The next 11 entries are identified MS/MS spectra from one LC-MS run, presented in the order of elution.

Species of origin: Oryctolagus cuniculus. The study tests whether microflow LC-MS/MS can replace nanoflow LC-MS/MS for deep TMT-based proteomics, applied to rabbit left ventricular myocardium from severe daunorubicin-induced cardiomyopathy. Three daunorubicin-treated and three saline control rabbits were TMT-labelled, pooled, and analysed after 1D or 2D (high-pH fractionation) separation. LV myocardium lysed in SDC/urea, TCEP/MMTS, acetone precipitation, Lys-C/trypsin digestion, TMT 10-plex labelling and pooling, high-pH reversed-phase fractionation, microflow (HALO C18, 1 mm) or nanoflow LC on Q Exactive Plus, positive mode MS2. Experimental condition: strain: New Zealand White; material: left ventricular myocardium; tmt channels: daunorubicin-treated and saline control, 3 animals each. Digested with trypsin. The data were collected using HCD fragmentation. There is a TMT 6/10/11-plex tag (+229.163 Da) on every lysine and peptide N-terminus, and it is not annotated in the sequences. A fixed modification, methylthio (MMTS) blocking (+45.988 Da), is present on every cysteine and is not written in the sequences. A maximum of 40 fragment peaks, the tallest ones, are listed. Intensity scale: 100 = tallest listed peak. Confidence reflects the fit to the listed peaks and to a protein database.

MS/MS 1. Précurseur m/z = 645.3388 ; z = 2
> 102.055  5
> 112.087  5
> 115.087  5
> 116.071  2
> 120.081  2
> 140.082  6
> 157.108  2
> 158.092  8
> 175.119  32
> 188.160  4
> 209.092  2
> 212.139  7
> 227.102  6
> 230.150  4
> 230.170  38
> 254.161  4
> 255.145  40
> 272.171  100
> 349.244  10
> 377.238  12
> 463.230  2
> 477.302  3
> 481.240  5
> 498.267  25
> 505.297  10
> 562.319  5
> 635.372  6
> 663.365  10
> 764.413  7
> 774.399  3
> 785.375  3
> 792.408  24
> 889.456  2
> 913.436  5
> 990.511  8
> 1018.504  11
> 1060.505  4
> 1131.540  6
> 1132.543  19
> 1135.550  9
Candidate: FQGTEPEPR
Probability: 99%
Peak annotations: 102.06 (E immonium), 112.09 (R-NH3 immonium), 120.08 (F immonium), 157.11 (y1-H2O), 158.09 (y1-NH3), 175.12 (y1), 209.09 (internal-EP-H2O), 227.10 (internal-EP), 230.17 (cleaved tag), 254.16 (y2-H2O), 255.15 (y2-NH3), 272.17 (y2), 349.24 (a1), 377.24 (b1), 477.30 (a2), 481.24 (y4-NH3), 498.27 (y4), 505.30 (b2), 562.32 (b3), 635.37 (a4), 663.37 (b4), 764.41 (a5), 774.40 (b5-H2O), 785.38 (y7), 792.41 (b5), 889.46 (b6), 913.44 (y8), 990.51 (a7), 1018.50 (b7)

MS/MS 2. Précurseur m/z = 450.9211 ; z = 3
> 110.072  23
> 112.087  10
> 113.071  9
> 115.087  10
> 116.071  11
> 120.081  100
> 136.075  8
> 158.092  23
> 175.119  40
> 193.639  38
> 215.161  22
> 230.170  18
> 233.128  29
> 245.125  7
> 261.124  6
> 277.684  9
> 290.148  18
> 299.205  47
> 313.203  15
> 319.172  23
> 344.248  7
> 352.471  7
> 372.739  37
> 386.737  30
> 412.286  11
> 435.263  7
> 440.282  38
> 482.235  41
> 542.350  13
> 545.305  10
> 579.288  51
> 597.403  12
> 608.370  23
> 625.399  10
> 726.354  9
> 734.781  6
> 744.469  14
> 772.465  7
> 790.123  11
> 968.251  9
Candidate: RAPAFPYGSR
Probability: 99%
Peak annotations: 112.09 (R-NH3 immonium), 120.08 (F immonium), 136.08 (Y immonium), 158.09 (y1-NH3), 175.12 (y1), 193.64 (b1 2+), 230.17 (cleaved tag), 233.13 (internal-PY-CO), 245.13 (y2-NH3), 261.12 (internal-PY), 277.68 (b3 2+), 290.15 (y5 2+), 313.20 (b4 2+), 319.17 (y3), 386.74 (b5 2+), 435.26 (b6 2+), 440.28 (b2-NH3), 482.24 (y4), 545.31 (b8 2+), 579.29 (y5), 597.40 (a4), 608.37 (b4-NH3), 625.40 (b4), 726.35 (y6), 744.47 (a5), 772.47 (b5)

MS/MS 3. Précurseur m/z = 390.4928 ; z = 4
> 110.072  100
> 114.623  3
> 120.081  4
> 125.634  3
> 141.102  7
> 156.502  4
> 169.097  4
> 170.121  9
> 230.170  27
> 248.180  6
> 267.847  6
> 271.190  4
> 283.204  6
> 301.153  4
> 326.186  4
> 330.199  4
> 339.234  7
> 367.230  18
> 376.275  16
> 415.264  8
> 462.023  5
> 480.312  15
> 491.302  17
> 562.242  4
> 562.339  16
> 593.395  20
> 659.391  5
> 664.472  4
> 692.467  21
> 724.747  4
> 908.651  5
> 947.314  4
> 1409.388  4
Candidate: HLLVHAPADK
Probability: 99%
Peak annotations: 110.07 (H immonium), 141.10 (internal-AP-CO), 169.10 (internal-AP), 230.17 (cleaved tag), 330.20 (y4 2+), 339.23 (a1), 367.23 (b1), 376.28 (y1), 415.26 (b5 2+), 480.31 (b2), 491.30 (y2), 562.34 (y3), 593.40 (b3), 659.39 (y4), 664.47 (a4), 692.47 (b4)

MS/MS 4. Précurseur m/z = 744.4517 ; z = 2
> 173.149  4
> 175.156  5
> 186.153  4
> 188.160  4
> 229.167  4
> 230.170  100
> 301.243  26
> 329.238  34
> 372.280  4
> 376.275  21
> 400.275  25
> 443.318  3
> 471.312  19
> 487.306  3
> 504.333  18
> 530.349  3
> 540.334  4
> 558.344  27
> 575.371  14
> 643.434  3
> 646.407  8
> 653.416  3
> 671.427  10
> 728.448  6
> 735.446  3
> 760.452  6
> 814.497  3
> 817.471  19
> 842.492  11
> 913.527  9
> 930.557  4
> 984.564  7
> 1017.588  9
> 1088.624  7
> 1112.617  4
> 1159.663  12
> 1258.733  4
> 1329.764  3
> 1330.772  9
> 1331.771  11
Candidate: VAASIGNAAQK
Probability: 99%
Peak annotations: 230.17 (cleaved tag), 301.24 (a1), 329.24 (b1), 372.28 (a2), 376.28 (y1), 400.28 (b2), 443.32 (a3), 471.31 (b3), 487.31 (y2-NH3), 504.33 (y2), 530.35 (a4), 540.33 (b4-H2O), 558.34 (b4), 575.37 (y3), 643.43 (a5), 646.41 (y4), 653.42 (b5-H2O), 671.43 (b5), 728.45 (b6), 735.45 (precursor-H2O 2+), 760.45 (y5), 814.50 (a7), 817.47 (y6), 842.49 (b7), 913.53 (b8), 930.56 (y7), 984.56 (b9), 1017.59 (y8), 1088.62 (y9), 1112.62 (b10), 1159.66 (y10)

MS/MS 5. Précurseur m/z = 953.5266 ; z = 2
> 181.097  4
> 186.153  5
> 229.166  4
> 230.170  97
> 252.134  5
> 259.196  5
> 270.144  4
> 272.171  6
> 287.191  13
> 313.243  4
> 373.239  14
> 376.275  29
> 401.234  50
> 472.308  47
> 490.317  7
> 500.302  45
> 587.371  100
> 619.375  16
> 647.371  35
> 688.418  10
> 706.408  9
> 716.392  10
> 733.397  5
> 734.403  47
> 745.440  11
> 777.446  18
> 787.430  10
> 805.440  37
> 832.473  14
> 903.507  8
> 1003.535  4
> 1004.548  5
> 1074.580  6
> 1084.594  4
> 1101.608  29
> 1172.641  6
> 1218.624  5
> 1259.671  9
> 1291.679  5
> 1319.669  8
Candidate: GNVFSAPTASGTPNK
Probability: 99%
Peak annotations: 230.17 (cleaved tag), 252.13 (internal-APT-H2O), 259.20 (a1), 270.14 (internal-APT), 287.19 (b1), 373.24 (a2), 376.28 (y1), 401.23 (b2), 472.31 (a3), 490.32 (y2), 500.30 (b3), 587.37 (y3), 619.38 (a4), 647.37 (b4), 688.42 (y4), 706.41 (a5), 716.39 (b5-H2O), 734.40 (b5), 745.44 (y5), 777.45 (a6), 787.43 (b6-H2O), 805.44 (b6), 832.47 (y6), 903.51 (y7), 1003.54 (b8), 1004.55 (y8), 1074.58 (b9), 1084.59 (y9-NH3), 1101.61 (y9), 1172.64 (y10), 1218.62 (b11), 1259.67 (y11), 1291.68 (a12), 1319.67 (b12)

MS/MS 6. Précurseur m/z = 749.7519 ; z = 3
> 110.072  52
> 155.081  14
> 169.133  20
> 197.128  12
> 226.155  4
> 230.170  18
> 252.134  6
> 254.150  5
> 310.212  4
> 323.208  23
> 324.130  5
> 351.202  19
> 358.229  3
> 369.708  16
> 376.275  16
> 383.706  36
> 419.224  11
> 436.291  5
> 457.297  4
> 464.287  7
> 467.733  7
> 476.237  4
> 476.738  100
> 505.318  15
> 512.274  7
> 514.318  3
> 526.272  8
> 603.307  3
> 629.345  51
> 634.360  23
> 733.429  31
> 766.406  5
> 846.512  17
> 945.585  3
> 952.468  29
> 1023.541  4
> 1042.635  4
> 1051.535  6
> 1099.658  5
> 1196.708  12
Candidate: AGVGDHADVPGPVIVEEK
Probability: 99%
Peak annotations: 110.07 (H immonium), 155.08 (internal-PG), 169.13 (internal-VP-CO), 197.13 (internal-VP), 230.17 (cleaved tag), 252.13 (internal-PGP), 254.15 (internal-VPG), 310.21 (internal-PVI), 324.13 (internal-DHA), 351.20 (internal-VPGP), 358.23 (b2), 376.28 (y1), 383.71 (b6 2+), 419.22 (b7 2+), 457.30 (b3), 464.29 (y6-H2O 2+), 467.73 (b8-H2O 2+), 476.74 (b8 2+), 505.32 (y2), 514.32 (b4), 526.27 (b9 2+), 603.31 (b11 2+), 629.35 (b5), 634.36 (y3), 733.43 (y4), 766.41 (b6), 846.51 (y5), 945.59 (y6), 952.47 (b8), 1023.54 (a9), 1042.64 (y7), 1051.54 (b9), 1099.66 (y8), 1196.71 (y9)

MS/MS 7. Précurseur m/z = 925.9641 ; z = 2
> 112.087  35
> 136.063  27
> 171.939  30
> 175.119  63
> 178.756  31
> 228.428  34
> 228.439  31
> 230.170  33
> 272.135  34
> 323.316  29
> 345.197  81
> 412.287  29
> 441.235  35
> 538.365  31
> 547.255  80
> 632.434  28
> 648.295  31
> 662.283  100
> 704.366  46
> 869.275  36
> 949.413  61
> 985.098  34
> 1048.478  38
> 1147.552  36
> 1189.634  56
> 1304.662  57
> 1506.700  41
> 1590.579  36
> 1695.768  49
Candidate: DSDDMGVVVSLGTGNR
Probability: 90%
Peak annotations: 112.09 (R-NH3 immonium), 175.12 (y1), 230.17 (cleaved tag), 272.14 (y2-NH3), 345.20 (b1), 547.26 (b3), 662.28 (b4), 704.37 (y7), 949.41 (b7), 1048.48 (b8), 1147.55 (b9), 1189.63 (y12), 1304.66 (y13)

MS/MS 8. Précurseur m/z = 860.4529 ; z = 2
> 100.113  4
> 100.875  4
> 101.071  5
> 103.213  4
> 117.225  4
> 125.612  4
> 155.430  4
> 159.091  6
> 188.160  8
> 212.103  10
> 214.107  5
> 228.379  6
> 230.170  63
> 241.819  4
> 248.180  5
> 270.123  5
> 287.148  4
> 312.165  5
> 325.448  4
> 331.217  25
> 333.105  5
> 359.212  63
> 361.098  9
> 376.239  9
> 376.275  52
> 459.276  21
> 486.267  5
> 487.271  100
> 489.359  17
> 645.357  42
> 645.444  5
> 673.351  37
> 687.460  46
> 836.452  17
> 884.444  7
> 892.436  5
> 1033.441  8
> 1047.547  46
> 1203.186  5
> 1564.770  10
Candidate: EQWPNCPTIK
Probability: 99%
Peak annotations: 101.07 (Q immonium), 159.09 (W immonium), 212.10 (internal-PN), 230.17 (cleaved tag), 331.22 (a1), 359.21 (b1), 361.10 (internal-PNC), 376.28 (y1), 459.28 (a2), 487.27 (b2), 489.36 (y2), 645.36 (a3), 673.35 (b3), 687.46 (y4), 836.45 (y5), 884.44 (b5), 1033.44 (b6), 1047.55 (y7)

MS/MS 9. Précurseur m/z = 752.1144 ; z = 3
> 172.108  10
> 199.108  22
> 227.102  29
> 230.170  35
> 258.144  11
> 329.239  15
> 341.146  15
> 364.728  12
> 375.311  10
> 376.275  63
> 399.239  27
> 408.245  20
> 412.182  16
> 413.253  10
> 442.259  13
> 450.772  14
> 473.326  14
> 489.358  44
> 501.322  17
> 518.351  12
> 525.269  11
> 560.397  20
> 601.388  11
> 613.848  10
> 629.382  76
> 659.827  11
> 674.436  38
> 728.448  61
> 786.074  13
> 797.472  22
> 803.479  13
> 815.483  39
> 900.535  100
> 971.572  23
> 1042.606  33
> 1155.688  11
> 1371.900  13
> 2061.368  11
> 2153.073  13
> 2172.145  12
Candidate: VTAQVSLGGLQAPENALK
Probability: 99%
Peak annotations: 199.11 (internal-PE-CO), 227.10 (internal-PE), 230.17 (cleaved tag), 258.14 (internal-SLG), 329.24 (b1), 341.15 (internal-PEN), 376.28 (y1), 412.18 (internal-APEN), 442.26 (y6-NH3 2+), 450.77 (y6 2+), 473.33 (a3), 489.36 (y2), 501.32 (b3), 525.27 (internal-PENAL), 560.40 (y3), 601.39 (a4), 629.38 (b4), 674.44 (y4), 728.45 (b5), 797.47 (b6-H2O), 803.48 (y5), 815.48 (b6), 900.54 (y6), 971.57 (y7), 1042.61 (b9), 1155.69 (b10)

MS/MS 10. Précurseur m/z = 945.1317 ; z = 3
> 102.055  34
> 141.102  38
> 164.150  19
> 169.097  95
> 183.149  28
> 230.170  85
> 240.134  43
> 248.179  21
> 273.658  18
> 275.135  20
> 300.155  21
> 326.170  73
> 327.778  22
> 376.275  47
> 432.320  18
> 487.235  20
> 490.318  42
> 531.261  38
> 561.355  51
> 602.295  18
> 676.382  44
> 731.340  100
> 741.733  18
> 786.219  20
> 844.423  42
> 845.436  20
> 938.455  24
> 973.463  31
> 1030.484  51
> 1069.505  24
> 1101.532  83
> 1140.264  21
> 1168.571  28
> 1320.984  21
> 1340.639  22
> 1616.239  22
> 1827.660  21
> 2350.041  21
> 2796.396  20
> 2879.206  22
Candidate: DADAEIEGAPAAPLDVMCLDANK
Probability: 99%
Peak annotations: 102.06 (E immonium), 141.10 (internal-AP-CO), 169.10 (internal-AP), 230.17 (cleaved tag), 240.13 (internal-APA), 300.16 (internal-IEG), 326.17 (internal-PLD), 376.28 (y1), 490.32 (y2), 531.26 (b3), 561.36 (y3), 602.30 (b4), 676.38 (y4), 731.34 (b5), 844.42 (b6), 938.46 (y6), 973.46 (b7), 1030.48 (b8), 1069.51 (y7), 1101.53 (b9), 1168.57 (y8), 1340.64 (b12)

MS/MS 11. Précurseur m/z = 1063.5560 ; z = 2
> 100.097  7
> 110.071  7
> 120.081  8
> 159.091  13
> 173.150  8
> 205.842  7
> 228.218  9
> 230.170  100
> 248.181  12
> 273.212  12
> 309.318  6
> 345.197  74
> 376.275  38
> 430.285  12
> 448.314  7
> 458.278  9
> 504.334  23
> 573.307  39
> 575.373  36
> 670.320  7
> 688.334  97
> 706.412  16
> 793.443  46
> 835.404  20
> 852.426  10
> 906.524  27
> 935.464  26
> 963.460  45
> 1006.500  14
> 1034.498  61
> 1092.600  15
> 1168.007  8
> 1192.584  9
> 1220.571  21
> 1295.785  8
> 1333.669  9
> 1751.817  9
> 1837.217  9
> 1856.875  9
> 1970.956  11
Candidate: DLDDFQAWLSMAQK
Probability: 99%
Peak annotations: 120.08 (F immonium), 159.09 (W immonium), 230.17 (cleaved tag), 345.20 (b1), 376.28 (y1), 430.29 (a2), 458.28 (b2), 504.33 (y2), 573.31 (b3), 575.37 (y3), 670.32 (b4-H2O), 688.33 (b4), 706.41 (y4), 793.44 (y5), 835.40 (b5), 906.52 (y6), 935.46 (a6), 963.46 (b6), 1006.50 (a7), 1034.50 (b7), 1092.60 (y7), 1192.58 (a8), 1220.57 (b8), 1333.67 (b9)